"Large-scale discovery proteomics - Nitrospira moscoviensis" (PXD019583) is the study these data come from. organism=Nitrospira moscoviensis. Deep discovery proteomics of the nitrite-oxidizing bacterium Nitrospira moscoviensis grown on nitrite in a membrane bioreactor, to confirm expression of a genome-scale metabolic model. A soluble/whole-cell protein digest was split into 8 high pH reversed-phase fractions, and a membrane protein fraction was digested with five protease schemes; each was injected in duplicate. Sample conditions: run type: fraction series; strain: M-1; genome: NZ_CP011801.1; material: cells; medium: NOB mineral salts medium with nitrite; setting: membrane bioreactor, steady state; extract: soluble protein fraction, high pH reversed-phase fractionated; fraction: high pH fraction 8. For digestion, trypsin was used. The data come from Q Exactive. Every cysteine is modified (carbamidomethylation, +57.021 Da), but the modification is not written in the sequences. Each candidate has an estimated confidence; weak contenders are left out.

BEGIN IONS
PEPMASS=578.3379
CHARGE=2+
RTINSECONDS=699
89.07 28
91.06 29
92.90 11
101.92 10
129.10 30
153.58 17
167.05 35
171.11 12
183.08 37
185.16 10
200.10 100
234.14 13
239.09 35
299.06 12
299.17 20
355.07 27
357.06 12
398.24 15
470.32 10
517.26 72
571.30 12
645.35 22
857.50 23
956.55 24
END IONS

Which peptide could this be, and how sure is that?
* AQVVLKPGESK (confidence 0.99)

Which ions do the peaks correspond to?
y1-H2O (129.10), b2-NH3 (183.08), b2 (200.10), y2 (234.14), b3 (299.17), b4 (398.24), y5 (517.26), y6 (645.35), y8 (857.50), y9 (956.55)

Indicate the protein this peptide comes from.
EfeO-type cupredoxin-like domain-containing protein (NITMOv2_4492, A0A0K2GIV1), residues 112 to 122.

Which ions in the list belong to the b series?
b2, b3 and b4.

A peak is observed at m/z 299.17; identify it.
The peak at m/z 299.17 comes from b3, that is, the first 3 residues (AQV), charge 1+.